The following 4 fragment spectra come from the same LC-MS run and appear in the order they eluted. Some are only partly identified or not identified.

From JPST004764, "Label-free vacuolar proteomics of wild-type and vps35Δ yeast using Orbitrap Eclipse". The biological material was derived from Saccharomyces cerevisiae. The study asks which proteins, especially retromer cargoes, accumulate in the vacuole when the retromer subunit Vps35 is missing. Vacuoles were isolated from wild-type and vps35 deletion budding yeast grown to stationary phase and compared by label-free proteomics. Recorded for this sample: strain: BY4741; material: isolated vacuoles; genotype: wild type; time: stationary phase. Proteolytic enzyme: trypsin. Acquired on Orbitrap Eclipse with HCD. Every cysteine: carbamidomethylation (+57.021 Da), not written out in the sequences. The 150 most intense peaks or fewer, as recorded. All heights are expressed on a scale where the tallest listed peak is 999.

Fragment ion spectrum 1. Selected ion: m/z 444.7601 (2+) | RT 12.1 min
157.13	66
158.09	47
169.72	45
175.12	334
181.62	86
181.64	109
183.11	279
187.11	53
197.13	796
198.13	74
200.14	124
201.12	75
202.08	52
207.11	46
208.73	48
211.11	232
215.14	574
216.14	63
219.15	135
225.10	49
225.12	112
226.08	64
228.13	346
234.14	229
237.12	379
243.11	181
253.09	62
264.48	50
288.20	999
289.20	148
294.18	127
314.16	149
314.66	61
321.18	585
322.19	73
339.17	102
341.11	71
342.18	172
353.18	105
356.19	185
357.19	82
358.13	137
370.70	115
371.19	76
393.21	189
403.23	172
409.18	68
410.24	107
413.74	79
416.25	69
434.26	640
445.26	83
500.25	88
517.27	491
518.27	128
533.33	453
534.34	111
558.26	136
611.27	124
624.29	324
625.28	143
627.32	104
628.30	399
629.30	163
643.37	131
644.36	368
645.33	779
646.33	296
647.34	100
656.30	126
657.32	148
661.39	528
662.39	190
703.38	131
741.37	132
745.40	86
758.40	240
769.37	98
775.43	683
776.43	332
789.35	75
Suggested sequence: LNQVLSSK
Certainty: near certain
PTMs: none; Precursor mass error: -2.2 ppm; Explained intensity: 35%; Bonds covered: 6 of 7; Protein's organism: Saccharomyces cerevisiae; Order not shown by the fragments: S7-K8
Ion assignments:
  234.14 y2
  321.18 y3
  434.26 y4
  533.33 y5
  661.39 y6
  775.43 y7
  228.13 b2
  356.19 b3
  416.25 y4-H2O
  643.37 y6-H2O
  644.36 y6-NH3
  758.40 y7-NH3
  211.11 b2-NH3
  339.17 b3-NH3
  200.14 a2
  342.18 int(NQV)
  357.19 b3+i
  662.39 y6+i
  776.43 y7+i

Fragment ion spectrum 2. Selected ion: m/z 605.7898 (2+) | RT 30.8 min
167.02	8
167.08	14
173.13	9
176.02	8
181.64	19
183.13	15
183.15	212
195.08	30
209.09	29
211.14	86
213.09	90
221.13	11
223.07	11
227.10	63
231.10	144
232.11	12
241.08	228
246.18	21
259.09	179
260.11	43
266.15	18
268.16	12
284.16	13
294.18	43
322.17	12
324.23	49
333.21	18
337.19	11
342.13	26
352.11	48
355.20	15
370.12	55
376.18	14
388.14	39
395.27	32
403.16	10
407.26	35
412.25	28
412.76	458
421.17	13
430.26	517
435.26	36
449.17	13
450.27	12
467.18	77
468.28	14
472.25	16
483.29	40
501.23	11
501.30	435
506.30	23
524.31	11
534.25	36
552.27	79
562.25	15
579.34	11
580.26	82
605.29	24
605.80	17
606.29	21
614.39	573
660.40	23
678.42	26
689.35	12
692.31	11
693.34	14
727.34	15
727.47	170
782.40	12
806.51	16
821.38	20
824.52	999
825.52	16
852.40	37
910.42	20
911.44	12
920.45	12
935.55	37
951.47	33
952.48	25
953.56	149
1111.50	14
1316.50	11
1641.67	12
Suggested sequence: VCVYDVVNDK
Certainty: very likely
PTMs: only the fixed ones; Precursor mass error: -4.1 ppm; Explained intensity: 3%; Bonds covered: 5 of 9; Protein's organism: Saccharomyces cerevisiae; Order not shown by the fragments: D5-V7, N8-K10
Ion assignments:
  376.18 y3
  689.35 y6
  852.40 y7
  951.47 y8
  1111.50 y9
  260.11 b2
  232.11 a2

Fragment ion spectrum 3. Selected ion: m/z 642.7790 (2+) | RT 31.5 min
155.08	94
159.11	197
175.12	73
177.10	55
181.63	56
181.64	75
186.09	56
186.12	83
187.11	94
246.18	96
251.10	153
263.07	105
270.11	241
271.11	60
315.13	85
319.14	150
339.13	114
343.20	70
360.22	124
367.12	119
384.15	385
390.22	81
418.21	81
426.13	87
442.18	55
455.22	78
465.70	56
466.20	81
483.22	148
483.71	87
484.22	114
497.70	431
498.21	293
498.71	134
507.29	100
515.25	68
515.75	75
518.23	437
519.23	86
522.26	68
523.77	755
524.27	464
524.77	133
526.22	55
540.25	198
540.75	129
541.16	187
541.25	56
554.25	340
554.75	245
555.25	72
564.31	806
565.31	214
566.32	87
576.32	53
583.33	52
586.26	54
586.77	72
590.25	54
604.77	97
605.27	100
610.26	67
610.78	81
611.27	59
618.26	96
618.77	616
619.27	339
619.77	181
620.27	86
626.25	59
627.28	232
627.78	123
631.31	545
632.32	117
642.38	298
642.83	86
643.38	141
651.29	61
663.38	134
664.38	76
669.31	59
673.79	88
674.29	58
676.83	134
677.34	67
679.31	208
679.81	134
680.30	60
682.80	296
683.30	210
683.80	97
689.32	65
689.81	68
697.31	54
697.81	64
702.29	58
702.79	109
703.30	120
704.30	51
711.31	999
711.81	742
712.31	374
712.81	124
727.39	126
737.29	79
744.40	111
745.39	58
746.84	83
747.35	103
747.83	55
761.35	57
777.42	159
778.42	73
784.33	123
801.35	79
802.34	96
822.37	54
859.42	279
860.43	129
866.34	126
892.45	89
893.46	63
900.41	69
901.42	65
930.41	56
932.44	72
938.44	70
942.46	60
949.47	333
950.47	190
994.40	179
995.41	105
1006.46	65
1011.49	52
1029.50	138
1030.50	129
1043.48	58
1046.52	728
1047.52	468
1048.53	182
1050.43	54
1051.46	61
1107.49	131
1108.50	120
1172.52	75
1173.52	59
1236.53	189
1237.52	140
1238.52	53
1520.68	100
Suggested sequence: DYM[+15.9949]DIIGNGDR
Certainty: very likely
PTMs: oxidation on M3; Precursor mass error: -1.4 ppm; Explained intensity: 11%; Bonds covered: 6 of 10; Protein's organism: Saccharomyces cerevisiae; Order not shown by the fragments: D1-Y2, G7-D10
Ion assignments:
  175.12 y1
  518.23 y5
  631.31 y6
  744.40 y7
  859.42 y8
  1006.46 y9
  426.13 b3
  541.16 b4
  942.46 y9-CH4SO
  251.10 a2
  610.78 parent-CH4SO²⁺
  519.23 y5+i
  632.32 y6+i
  860.43 y8+i

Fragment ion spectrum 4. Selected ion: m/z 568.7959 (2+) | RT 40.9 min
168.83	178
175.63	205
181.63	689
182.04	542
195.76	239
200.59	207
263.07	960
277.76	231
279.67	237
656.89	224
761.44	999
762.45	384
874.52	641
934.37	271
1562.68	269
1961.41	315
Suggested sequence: DM[+15.9949]ISALTELK
Certainty: toss-up
Ion assignments:
  761.44 y7
  874.52 y8
  263.07 b2
  762.45 y7+i